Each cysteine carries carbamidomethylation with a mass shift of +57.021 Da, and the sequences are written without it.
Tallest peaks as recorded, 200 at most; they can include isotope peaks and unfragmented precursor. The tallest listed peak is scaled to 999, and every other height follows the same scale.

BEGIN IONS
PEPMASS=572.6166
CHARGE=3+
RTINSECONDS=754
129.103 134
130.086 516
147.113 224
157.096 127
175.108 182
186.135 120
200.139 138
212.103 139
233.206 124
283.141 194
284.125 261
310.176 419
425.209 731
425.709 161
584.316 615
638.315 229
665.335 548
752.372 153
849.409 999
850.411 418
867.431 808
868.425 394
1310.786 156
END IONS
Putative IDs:
1. TTGRPAPADPNAQEYK (confidence 90%)
PTMs: none | Molecular formula: C73H114N22O26 | Calculated mass: 1714.8275 Da | Precursor error: +0.3 ppm | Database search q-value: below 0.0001 | From protein: beta-glucosidase (CCNA_01162, A0A0H3C5R6) | Residues: 610-625 | Organism: Caulobacter vibrioides | Measured neutral mass: 1714.828 Da | Stretches of unproven order: T1-A6, P7-D9, P10-N11, A12-E14
Matched peaks: y1-H2O+ (129.10); y1-NH3+ (130.09); y1+ (147.11); a2+ (175.11); internal PN (212.10); internal PNA (283.14); internal PAD (284.13); y2+ (310.18); y7++ (425.21); y7++ M+1 (425.71); b6+ (584.32); y5+ (638.32); y7+ (849.41); y7+ M+1 (850.41); b9+ (867.43)

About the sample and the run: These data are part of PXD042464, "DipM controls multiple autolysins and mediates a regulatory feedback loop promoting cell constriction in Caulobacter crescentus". organism=Caulobacter vibrioides. Formaldehyde-crosslinked cells grown in M2G with xylose were lysed (French press, Triton X-100), anti-FLAG magnetic bead pull-down, on-bead trypsin digestion, C18 cleanup, LC-MS/MS on Q Exactive Plus. Recorded for this sample: strain: NA1000 derivative; material: cells; extract: anti-FLAG co-immunoprecipitation after formaldehyde crosslinking. Proteins were digested with trypsin. For these measurements the instrument was Q Exactive Plus and fragmentation was done by HCD.